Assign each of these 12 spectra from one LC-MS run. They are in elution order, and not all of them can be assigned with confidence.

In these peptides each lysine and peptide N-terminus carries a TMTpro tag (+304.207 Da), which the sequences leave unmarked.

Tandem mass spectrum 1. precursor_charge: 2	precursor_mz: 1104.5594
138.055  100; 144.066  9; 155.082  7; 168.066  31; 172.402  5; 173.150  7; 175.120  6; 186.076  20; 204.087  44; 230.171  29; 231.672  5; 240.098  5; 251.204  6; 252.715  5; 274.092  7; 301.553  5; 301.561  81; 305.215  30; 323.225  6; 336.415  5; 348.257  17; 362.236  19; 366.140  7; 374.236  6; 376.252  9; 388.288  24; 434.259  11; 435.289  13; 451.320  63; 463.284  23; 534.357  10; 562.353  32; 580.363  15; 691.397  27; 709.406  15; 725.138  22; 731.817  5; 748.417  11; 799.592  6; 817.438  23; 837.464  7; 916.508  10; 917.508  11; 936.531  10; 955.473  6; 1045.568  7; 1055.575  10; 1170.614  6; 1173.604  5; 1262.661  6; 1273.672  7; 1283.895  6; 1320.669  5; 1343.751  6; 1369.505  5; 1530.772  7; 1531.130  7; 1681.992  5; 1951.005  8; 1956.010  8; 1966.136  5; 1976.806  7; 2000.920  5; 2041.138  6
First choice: GTVEGS[Phospho]VQEVQEEK picked at isotope +1 (near certain)
From protein: PHD finger protein 24 (Phf24, Q80TL4)
Measured neutral mass: 2207.104 Da (M+1 peak)
Labelled peaks: 451.320 is y1; 562.353 is b3; 305.215 is whole tag; 691.397 is b4; 463.284 is b2; 817.438 is b6-98; 362.236 is b1; 580.363 is y2; 709.406 is y3; 435.289 is a2; 748.417 is b5; 917.508 is b7-98 isotope; 916.508 is b7-98; 936.531 is y5; 534.357 is a3; 837.464 is y4; 1173.604 is b9-98

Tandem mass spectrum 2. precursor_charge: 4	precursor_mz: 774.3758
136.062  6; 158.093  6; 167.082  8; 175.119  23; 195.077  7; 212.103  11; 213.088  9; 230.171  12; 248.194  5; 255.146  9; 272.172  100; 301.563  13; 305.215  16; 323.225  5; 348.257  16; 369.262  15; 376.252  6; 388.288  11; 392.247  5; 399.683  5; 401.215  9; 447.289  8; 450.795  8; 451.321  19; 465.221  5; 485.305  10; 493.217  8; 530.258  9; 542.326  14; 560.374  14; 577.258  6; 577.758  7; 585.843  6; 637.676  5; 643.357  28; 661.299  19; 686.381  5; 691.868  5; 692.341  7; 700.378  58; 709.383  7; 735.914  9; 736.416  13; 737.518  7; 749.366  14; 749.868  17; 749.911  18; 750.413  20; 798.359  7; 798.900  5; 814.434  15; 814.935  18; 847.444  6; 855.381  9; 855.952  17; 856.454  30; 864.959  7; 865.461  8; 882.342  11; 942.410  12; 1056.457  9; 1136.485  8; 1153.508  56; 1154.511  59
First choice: KYS[Phospho]NSDNVETIPNSGHMEEPR picked at isotope +2 (near certain)
From protein: Metabotropic glycine receptor (Gpr158, Q8C419)
Measured neutral mass: 3093.474 Da (M+2 peak)
Labelled peaks: 272.172 is y2; 1154.511 is y10 isotope; 700.378 is b7-98^2+; 1153.508 is y10; 643.357 is b6-98^2+; 175.119 is y1; 750.413 is b8-98^2+ isotope; 661.299 is y5; 749.911 is b8-98^2+; 814.935 is b9-98^2+ isotope; 749.868 is b7^2+ isotope; 305.215 is whole tag; 369.262 is b1^2+; 814.434 is b9-98^2+; 749.366 is b7^2+; 542.326 is b4-98^2+; 942.410 is y8; 212.103 is internal-PN; 485.305 is b3-98^2+; 255.146 is y2-17; 855.381 is y7; 1056.457 is y9; 401.215 is y3; 530.258 is y4; 450.795 is b2^2+; 865.461 is b10-98^2+ isotope; 1136.485 is y10-17; 493.217 is internal-PNSGH; 577.758 is y10^2+ isotope; 737.518 is b1; 692.341 is b6^2+; 864.959 is b10-98^2+; 798.359 is y6; 158.093 is y1-17; 585.843 is b5-98^2+; 577.258 is y10^2+; 798.900 is b8^2+; 399.683 is y6^2+

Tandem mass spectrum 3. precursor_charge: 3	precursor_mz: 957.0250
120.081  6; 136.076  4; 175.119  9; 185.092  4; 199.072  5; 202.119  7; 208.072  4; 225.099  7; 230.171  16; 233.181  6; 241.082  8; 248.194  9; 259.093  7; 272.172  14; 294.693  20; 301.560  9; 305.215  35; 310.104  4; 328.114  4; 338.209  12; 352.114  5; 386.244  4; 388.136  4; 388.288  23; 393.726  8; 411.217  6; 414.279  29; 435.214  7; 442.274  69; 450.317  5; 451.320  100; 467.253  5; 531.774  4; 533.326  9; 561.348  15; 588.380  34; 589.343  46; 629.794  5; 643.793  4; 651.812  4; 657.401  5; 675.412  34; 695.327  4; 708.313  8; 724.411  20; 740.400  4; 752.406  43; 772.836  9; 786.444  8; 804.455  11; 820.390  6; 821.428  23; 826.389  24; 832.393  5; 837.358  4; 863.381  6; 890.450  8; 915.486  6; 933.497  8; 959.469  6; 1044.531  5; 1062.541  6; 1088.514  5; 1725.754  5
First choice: HFYS[Phospho]S[Phospho]S[Phospho]ES[Phospho]EEEEESHK (very likely)
From protein: SH3-containing GRB2-like protein 3-interacting protein 1 (Sgip1, Q8VD37)
Measured neutral mass: 2868.053 Da
Labelled peaks: 451.320 is y1; 442.274 is b1; 589.343 is b2; 752.406 is b3; 305.215 is whole tag; 588.380 is y2; 675.412 is y3; 414.279 is a1; 821.428 is b4-98; 724.411 is a3; 294.693 is y2^2+; 561.348 is a2; 338.209 is y3^2+; 804.455 is y4; 241.082 is internal-EE-18; 933.497 is y5; 393.726 is y4-18^2+; 786.444 is y4-18; 225.099 is internal-SH; 259.093 is internal-EE; 1062.541 is y6; 120.081 is Imm-F; 411.217 is b4-98^2+; 915.486 is y5-18; 467.253 is y5^2+; 1044.531 is y6-18; 657.401 is y3-18; 136.076 is Imm-Y; 388.136 is internal-EEE; 651.812 is y8-18^2+; 531.774 is y6^2+; 695.327 is y9-98^2+

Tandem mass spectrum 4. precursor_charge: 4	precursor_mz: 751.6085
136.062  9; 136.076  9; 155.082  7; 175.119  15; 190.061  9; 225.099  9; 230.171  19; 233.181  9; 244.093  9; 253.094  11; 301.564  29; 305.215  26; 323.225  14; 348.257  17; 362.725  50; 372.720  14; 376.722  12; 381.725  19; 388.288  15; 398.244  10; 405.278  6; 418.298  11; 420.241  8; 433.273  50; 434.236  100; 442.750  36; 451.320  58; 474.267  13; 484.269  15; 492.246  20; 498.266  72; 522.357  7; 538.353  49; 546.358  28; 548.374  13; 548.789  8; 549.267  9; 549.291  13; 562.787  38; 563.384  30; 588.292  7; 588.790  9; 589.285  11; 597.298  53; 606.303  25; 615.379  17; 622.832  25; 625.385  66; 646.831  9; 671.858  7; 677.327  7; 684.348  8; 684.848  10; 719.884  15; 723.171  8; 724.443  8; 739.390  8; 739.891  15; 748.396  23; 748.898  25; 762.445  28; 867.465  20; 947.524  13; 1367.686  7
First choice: QLS[Phospho]HDQESVGPPS[Phospho]LDGQHSSK picked at isotope +2 (near certain)
From protein: Rho GTPase-activating protein 21 (Arhgap21, Q6DFV3)
Measured neutral mass: 3002.405 Da (M+2 peak)
Labelled peaks: 434.236 is b5-98^2+; 498.266 is b6-98^2+; 625.385 is y3; 451.320 is y1; 433.273 is b1; 538.353 is y2; 562.787 is b7-98^2+; 762.445 is y4; 546.358 is b2; 305.215 is whole tag; 748.898 is y12-98^2+ isotope; 606.303 is b8-98^2+; 622.832 is y9-98^2+; 748.396 is y12-98^2+; 867.465 is b5-98; 381.725 is y4^2+; 615.379 is b3-98; 719.884 is y11-98^2+; 372.720 is y4-18^2+; 474.267 is y6^2+; 947.524 is y6; 376.722 is b4-98^2+; 253.094 is internal-HD; 684.848 is b10-98^2+ isotope; 225.099 is internal-HS; 244.093 is internal-DQ; 684.348 is b10-98^2+; 1367.686 is b10-98; 155.082 is internal-GP; 405.278 is a1

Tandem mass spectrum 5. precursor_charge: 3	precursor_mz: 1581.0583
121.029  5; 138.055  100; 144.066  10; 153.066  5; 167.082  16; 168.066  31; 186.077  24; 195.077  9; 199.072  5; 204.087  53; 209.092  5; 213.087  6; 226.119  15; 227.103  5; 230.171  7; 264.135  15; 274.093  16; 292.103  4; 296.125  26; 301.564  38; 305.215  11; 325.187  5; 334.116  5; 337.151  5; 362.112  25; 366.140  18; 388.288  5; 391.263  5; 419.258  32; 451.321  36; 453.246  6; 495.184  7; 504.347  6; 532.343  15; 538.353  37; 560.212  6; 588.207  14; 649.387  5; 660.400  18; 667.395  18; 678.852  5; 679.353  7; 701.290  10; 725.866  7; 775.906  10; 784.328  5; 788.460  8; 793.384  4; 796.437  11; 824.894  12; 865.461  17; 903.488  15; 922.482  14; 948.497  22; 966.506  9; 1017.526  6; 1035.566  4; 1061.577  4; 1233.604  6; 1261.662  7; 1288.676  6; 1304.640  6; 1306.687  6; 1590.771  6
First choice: NIQQDNSEAGTQPQVQTDGQQTSQSPPS[Phospho]PELTS[Phospho]EESK picked at isotope +2 (long shot) / NIQQDNSEAGTQPQVQTDGQQTSQS[Phospho]PPSPELTS[Phospho]EESK picked at isotope +2 (long shot) / NIQQDNSEAGTQPQVQTDGQQTS[Phospho]QSPPSPELTS[Phospho]EESK picked at isotope +2 (long shot) / NIQQDNSEAGTQPQVQTDGQQT[Phospho]SQSPPSPELTS[Phospho]EESK picked at isotope +2 (long shot)
These differ only in where the modification sits.
Measured neutral mass: 4740.153 Da (M+2 peak)
Labelled peaks, taking the likeliest candidate: 538.353 is y2; 451.321 is y1; 419.258 is b1; 362.112 is internal-PPS[Phospho]; 667.395 is y3; 660.400 is b3; 865.461 is y5-98; 903.488 is b5; 532.343 is b2; 588.207 is internal-PPS[Phospho]PE; 305.215 is whole tag; 796.437 is y4; 701.290 is internal-PPS[Phospho]PEL; 966.506 is y6-98; 788.460 is b4; 1304.640 is b9; 1590.771 is b12; 504.347 is a2; 1233.604 is b8; 453.246 is internal-QPQV; 1017.526 is b6; 325.187 is internal-PQV; 391.263 is a1; 649.387 is y3-18

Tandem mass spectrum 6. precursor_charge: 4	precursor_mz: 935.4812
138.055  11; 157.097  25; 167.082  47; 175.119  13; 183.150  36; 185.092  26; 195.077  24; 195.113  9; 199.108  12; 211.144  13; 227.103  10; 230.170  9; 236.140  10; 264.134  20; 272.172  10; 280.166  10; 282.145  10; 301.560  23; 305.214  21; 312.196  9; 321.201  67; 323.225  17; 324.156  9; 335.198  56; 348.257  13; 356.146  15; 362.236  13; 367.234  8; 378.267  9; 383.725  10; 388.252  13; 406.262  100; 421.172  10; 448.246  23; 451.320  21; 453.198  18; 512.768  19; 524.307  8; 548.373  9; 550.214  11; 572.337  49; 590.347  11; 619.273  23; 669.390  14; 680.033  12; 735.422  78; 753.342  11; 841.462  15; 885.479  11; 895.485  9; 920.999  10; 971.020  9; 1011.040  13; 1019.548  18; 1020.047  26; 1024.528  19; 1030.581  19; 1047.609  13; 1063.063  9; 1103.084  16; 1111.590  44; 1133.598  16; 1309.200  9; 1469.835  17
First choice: TPSPPEEPS[Phospho]PLPSPTASPN[Deamidated]HTLAPASPAPVRPR picked at isotope +1 (very likely)
Measured neutral mass: 3737.896 Da (M+1 peak)
Labelled peaks: 406.262 is b1; 735.422 is y14^2+; 572.337 is b3-18; 1111.590 is y22^2+; 1020.047 is y20^2+ isotope; 305.214 is whole tag; 264.134 is internal-PSP-18; 1024.528 is b7-18; 1030.581 is y10-17; 1019.548 is y20^2+; 453.198 is internal-PPEE; 1469.835 is y14; 1103.084 is y22-17^2+; 356.146 is internal-PEE; 841.462 is y16^2+; 669.390 is b4-18; 1047.609 is y10; 175.119 is y1; 1011.040 is y20-17^2+; 680.033 is y20^3+; 590.347 is b3; 272.172 is y2; 282.145 is internal-PSP; 378.267 is a1; 1063.063 is y21^2+; 895.485 is b6-18; 324.156 is internal-PPE; 971.020 is y19^2+; 524.307 is y10^2+

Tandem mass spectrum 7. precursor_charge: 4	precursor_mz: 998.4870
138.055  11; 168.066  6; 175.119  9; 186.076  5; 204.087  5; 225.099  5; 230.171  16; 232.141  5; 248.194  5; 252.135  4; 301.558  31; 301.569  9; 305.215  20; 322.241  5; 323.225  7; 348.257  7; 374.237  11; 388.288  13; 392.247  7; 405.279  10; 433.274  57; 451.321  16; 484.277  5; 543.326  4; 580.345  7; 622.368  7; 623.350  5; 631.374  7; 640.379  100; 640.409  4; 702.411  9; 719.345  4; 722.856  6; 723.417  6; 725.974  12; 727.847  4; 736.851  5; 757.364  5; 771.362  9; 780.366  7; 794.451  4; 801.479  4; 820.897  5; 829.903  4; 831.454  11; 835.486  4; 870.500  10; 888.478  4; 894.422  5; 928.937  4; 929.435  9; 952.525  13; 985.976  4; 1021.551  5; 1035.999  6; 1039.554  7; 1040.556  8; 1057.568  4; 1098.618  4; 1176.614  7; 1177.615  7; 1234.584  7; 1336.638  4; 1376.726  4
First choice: QPTAEGSGSDTHSVESLTAQNLSLHSGTAT[Phospho]PPLTGR picked at isotope +2 (very likely)
Measured neutral mass: 3989.919 Da (M+2 peak)
Labelled peaks: 640.379 is y6; 433.274 is b1; 305.215 is whole tag; 952.525 is y10-98; 831.454 is b5; 405.279 is a1; 771.362 is b13-18^2+; 702.411 is b4; 175.119 is y1; 929.435 is b16-18^2+ isotope; 1040.556 is y11-98 isotope; 622.368 is y6-18; 1177.615 is y12-98 isotope; 780.366 is b13^2+; 1234.584 is b10; 1039.554 is y11-98; 1176.614 is y12-98; 631.374 is b3; 1035.999 is b18-18^2+; 723.417 is y7-98; 225.099 is internal-HS; 736.851 is b12^2+; 894.422 is b15^2+; 820.897 is b14-18^2+; 232.141 is y2; 623.350 is y6-17; 727.847 is b12-18^2+; 543.326 is y5; 985.976 is b17-17^2+; 888.478 is b6; 794.451 is y8-98; 928.937 is b16-18^2+; 1376.726 is y14-98; 829.903 is b14^2+

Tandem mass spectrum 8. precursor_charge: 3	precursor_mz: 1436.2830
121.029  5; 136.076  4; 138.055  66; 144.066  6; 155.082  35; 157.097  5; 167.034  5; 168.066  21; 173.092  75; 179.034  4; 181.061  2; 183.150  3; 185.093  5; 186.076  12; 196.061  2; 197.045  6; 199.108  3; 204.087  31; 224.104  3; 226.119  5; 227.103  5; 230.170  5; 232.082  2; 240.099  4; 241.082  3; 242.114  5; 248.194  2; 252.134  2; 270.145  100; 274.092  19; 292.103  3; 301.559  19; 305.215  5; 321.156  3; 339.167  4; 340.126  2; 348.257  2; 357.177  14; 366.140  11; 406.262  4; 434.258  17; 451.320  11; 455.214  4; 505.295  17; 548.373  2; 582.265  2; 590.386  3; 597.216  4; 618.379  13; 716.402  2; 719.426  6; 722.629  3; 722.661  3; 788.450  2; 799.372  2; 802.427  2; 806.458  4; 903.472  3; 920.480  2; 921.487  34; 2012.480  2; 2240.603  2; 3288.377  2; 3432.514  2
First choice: EALTSDPQNNQEQGSYPEEGSDT[Phospho]PLEDSATDTASSPGP picked at isotope +1 (long shot) / EALTSDPQNNQEQGSYPEEGSDTPLEDS[Phospho]ATDTASSPGP picked at isotope +1 (long shot) / EALTSDPQNNQEQGSYPEEGS[Phospho]DTPLEDSATDTASSPGP picked at isotope +1 (long shot) / EALTSDPQNNQEQGSYPEEGSDTPLEDSATDT[Phospho]ASSPGP picked at isotope +1 (long shot)
These differ only in where the modification sits.
Measured neutral mass: 4305.827 Da (M+1 peak)
Labelled peaks, taking the likeliest candidate: 270.145 is y3; 173.092 is y2; 155.082 is y2-18; 921.487 is b6; 434.258 is b1; 505.295 is b2; 357.177 is y4; 618.379 is b3; 719.426 is b4; 227.103 is internal-PE; 226.119 is internal-PQ; 305.215 is whole tag; 157.097 is internal-SP-28; 242.114 is internal-SPG; 185.093 is internal-SP; 136.076 is Imm-Y; 806.458 is b5; 406.262 is a1; 455.214 is internal-PLED; 339.167 is y4-18; 590.386 is a3; 224.104 is internal-SPG-18; 903.472 is b6-18; 199.108 is internal-PE-28; 788.450 is b5-18; 582.265 is internal-PQNNQ; 252.134 is y3-18

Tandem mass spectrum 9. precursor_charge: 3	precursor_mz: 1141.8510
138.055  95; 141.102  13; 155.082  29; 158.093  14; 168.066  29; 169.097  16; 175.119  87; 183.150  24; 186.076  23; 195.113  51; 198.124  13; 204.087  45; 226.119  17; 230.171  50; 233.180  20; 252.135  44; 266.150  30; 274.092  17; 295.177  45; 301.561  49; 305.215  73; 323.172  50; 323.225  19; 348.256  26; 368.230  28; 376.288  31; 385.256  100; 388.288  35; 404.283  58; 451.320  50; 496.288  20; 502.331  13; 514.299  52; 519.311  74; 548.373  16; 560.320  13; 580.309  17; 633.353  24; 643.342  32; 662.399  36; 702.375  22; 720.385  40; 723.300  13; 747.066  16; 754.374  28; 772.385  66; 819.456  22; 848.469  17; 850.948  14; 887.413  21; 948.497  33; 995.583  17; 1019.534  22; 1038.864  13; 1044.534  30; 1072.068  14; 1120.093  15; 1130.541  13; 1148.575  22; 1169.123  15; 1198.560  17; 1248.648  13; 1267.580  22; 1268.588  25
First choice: VDNSVEAEVNS[Phospho]KS[Phospho]S[Phospho]LEDEEEPIR (very likely)
From protein: G-protein coupled receptor-associated sorting protein 1 (Gprasp1, Q5U4C1)
Measured neutral mass: 3422.531 Da
Labelled peaks: 385.256 is y3; 175.119 is y1; 519.311 is b2; 305.215 is whole tag; 772.385 is y6; 404.283 is b1; 514.299 is y4; 720.385 is b4; 948.497 is b6; 643.342 is y5; 376.288 is a1; 754.374 is y6-18; 368.230 is y3-17; 633.353 is b3; 1148.575 is b8; 702.375 is b4-18; 819.456 is b5; 1019.534 is b7; 887.413 is y7; 496.288 is y4-18; 1198.560 is y10-98; 158.093 is y1-17

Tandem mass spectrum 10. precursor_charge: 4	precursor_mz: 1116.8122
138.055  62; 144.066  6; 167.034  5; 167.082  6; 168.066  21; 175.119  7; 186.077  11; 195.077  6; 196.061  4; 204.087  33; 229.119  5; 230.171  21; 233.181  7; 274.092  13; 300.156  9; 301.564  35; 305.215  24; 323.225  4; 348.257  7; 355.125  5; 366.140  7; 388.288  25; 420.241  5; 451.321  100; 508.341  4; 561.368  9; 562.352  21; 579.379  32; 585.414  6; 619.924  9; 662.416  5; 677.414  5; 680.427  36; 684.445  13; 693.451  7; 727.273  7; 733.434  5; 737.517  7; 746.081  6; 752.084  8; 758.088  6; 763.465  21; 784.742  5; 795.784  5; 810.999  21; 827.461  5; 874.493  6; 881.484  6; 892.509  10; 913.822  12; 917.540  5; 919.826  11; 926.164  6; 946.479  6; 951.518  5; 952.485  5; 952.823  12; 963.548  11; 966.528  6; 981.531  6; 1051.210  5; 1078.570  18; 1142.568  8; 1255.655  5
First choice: KKS[Phospho]EPSS[Phospho]PDHGSSAIEQDLAALDAEM[Oxidation]TQK picked at isotope +1 (toss-up) / KKS[Phospho]EPS[Phospho]SPDHGSSAIEQDLAALDAEM[Oxidation]TQK picked at isotope +1 (long shot) / KKS[Phospho]EPSSPDHGS[Phospho]SAIEQDLAALDAEM[Oxidation]TQK picked at isotope +1 (long shot) / KKS[Phospho]EPSSPDHGSS[Phospho]AIEQDLAALDAEM[Oxidation]TQK picked at isotope +1 (long shot)
These differ only in where the modification sits.
Measured neutral mass: 4463.220 Da (M+1 peak)
Labelled peaks, taking the likeliest candidate: 451.321 is y1; 680.427 is y3; 579.379 is y2; 305.215 is whole tag; 562.352 is y2-17; 763.465 is y4-64; 1078.570 is y7-64; 684.445 is b4-98^2+; 963.548 is y6-64; 892.509 is y5-64; 300.156 is internal-DLA; 561.368 is y2-18; 619.924 is b3-98^2+; 1142.568 is y7; 737.517 is b1; 585.414 is b2^2+; 827.461 is y4; 1255.655 is y8; 662.416 is y3-18; 733.434 is b4^2+

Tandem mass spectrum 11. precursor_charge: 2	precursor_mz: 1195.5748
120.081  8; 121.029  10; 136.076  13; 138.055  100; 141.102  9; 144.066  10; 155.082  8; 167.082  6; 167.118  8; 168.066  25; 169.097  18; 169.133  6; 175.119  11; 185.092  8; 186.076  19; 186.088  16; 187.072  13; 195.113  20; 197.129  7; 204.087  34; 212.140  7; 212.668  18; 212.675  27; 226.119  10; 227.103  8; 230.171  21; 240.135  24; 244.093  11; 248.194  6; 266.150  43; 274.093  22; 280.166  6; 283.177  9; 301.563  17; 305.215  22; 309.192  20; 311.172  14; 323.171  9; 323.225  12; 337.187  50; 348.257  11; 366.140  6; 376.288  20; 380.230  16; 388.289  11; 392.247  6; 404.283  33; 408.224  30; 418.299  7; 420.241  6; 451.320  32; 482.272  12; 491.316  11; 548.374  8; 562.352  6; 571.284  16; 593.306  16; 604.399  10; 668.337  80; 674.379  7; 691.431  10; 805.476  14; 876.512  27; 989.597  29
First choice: VSLSNALSS[Phospho]PTS[Phospho]LPPAAAGQG picked at isotope +1 (long shot) / VSLSNALS[Phospho]S[Phospho]PTSLPPAAAGQG picked at isotope +1 (long shot) / VSLSNALSS[Phospho]PT[Phospho]SLPPAAAGQG picked at isotope +1 (long shot) / VSLSNALS[Phospho]SPTS[Phospho]LPPAAAGQG picked at isotope +1 (long shot)
These differ only in where the modification sits.
From protein: Calcium-transporting ATPase (Atp2b2, S4R1C4)
Measured neutral mass: 2389.135 Da (M+1 peak)
Labelled peaks, taking the likeliest candidate: 668.337 is y8; 337.187 is internal-PPAA; 266.150 is internal-PPA; 404.283 is b1; 408.224 is internal-PPAAA; 989.597 is b7; 876.512 is b6; 240.135 is internal-PAA; 305.215 is whole tag; 376.288 is a1; 186.088 is y2-18; 571.284 is y7; 311.172 is internal-PAAA; 805.476 is b5; 187.072 is y2-17; 491.316 is b2; 244.093 is y3-17; 691.431 is b4; 604.399 is b3

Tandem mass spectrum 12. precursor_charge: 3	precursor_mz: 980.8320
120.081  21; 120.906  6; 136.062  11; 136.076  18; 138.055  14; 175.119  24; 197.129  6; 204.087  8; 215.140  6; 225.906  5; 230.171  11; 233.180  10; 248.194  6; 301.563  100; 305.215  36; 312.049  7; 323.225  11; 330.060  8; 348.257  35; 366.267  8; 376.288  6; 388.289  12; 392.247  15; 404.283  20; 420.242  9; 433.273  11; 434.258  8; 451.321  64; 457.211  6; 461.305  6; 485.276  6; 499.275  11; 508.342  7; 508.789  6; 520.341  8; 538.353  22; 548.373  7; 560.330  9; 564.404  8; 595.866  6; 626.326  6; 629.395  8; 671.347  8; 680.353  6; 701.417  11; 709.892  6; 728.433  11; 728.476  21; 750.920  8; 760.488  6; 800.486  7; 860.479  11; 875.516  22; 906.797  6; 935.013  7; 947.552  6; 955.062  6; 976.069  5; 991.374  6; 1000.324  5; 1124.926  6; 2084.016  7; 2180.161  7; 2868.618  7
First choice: VGSVLDS[Phospho]RVSVDS[Phospho]NLFVYSK picked at isotope +1 (toss-up) / VGSVLDSRVS[Phospho]VDS[Phospho]NLFVYSK picked at isotope +1 (long shot) / VGSVLDS[Phospho]RVSVDS[Phospho]N[Deamidated]LFVYSK (long shot)
From protein: DmX-like protein 2 (Dmxl2, Q8BPN8)
Measured neutral mass: 2939.474 Da (M+1 peak)
Labelled peaks, taking the likeliest candidate: 451.321 is y1; 305.215 is whole tag; 875.516 is b6; 538.353 is y2; 120.081 is Imm-F; 404.283 is b1; 136.076 is Imm-Y; 701.417 is y3; 671.347 is y8^2+; 750.920 is b12-98^2+; 520.341 is a3; 629.395 is b4-18; 800.486 is y4; 947.552 is y5; 461.305 is b2; 760.488 is b5; 376.288 is a1

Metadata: The sample was prepared from Mus musculus. Proteolysis: trypsin. The fragmentation method was HCD, and the measurements were made on Q Exactive HF.